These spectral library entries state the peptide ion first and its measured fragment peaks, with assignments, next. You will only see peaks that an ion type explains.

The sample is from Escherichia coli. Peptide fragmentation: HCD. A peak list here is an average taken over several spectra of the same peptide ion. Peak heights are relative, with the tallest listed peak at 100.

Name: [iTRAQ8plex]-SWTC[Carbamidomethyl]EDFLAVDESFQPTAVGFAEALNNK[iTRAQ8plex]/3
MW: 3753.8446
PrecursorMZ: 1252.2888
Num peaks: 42
101.072 13 imm Q
143.119 11 internal-AV-CO
171.114 23 internal-AV
181.098 42 internal-PT-H2O
199.109 20 internal-PT
207.114 22 internal-SF-CO
215.104 16 internal-VD
217.083 11 internal-ES
235.109 21 internal-SF
245.078 33 internal-ED
252.136 39 internal-PTA-H2O
270.147 43 internal-PTA
276.136 23 internal-FQ
286.141 14 internal-AVD
305.211 33 whole tag
314.100 37 internal-DES-H2O
332.111 24 internal-DES
363.168 18 internal-SFQ
369.216 20 internal-PTAV
392.244 33 b1
451.319 52 y1
565.363 35 y2
578.324 23 b2
792.491 35 y4
863.528 41 y5
968.448 20 b5
992.576 28 y6
1063.607 31 y7
1083.477 92 b6
1202.547 12 a7
1210.678 15 y8
1230.547 100 b7
1250.670 12 y9-NH3
1267.701 78 y9
1343.634 68 b8
1366.768 24 y10
1414.669 74 b9
1513.745 36 b10
1618.889 13 y13-NH3
1628.763 18 b11
1629.747 15 b11 13C
1635.912 58 y13
Assignment confidence: high, 99%

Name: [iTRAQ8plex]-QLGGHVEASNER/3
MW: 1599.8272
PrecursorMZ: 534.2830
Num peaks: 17
101.072 5 imm Q
110.072 100 imm H
158.094 4 y1-NH3
175.120 27 y1
305.211 9 whole tag
399.233 11 b5²⁺
405.276 3 a1
433.271 18 b1
505.237 4 y4
513.289 3 b7²⁺
546.357 3 b2
576.279 10 y5
603.379 6 b3
660.399 17 b4
687.312 3 y6-H2O
705.321 20 y6
804.390 14 y7
Assignment confidence: high, 99%

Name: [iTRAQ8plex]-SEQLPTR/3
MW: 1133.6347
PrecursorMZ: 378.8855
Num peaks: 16
101.072 31 imm Q
102.056 39 imm E
158.094 23 y1-NH3
175.120 93 y1
187.114 12 y3²⁺
259.142 14 y2-NH3
276.168 19 y2
305.210 45 whole tag
356.195 20 y3-NH3
373.222 100 y3
374.231 54 y3 13C
392.244 22 b1
486.306 23 y4
493.297 10 a2
521.286 25 b2
649.346 20 b3
Assignment confidence: high, 99%

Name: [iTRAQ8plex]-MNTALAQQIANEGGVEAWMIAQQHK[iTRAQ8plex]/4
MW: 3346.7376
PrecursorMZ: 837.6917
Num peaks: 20
101.072 48 imm Q
102.056 20 imm E
110.072 31 imm H
159.093 26 imm W
244.095 14 internal-EGG
305.212 30 whole tag
436.255 19 b1
451.319 100 y1
588.380 24 y2
651.346 18 b3
722.385 68 b4
835.470 56 b5
906.507 42 b6
915.541 33 y5
1028.635 18 y6
1034.568 23 b7
1159.666 21 y7
1162.621 16 b8
1345.740 12 y8
1346.744 13 b10
Assignment confidence: high, 99%

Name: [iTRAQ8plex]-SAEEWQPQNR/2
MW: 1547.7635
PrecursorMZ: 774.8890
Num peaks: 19
101.072 6 imm Q
158.094 10 y1-NH3
159.093 11 imm W
175.120 100 y1
272.137 25 y2-NH3
305.212 37 whole tag
392.244 39 b1
463.280 13 b2
497.250 64 y4-NH3
514.277 72 y4
592.327 27 b3
721.367 29 b4
765.883 15 precursor-H2O²⁺
766.390 25 precursor-NH3²⁺
828.417 33 y6
957.450 27 y7
1035.505 18 b6
1086.501 10 y8
1157.536 36 y9
Assignment confidence: high, 99%

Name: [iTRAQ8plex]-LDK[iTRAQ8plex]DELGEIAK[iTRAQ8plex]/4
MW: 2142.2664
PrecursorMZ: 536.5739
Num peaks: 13
102.056 37 imm E
305.212 35 whole tag
418.297 35 b1
451.319 100 y1
483.318 12 b3²⁺
522.357 69 y2
533.325 18 b2
540.831 45 b4²⁺
605.352 63 b5²⁺
635.441 11 y3
661.894 13 b6²⁺
690.405 28 b7²⁺
754.927 40 b8²⁺
Assignment confidence: high, 99%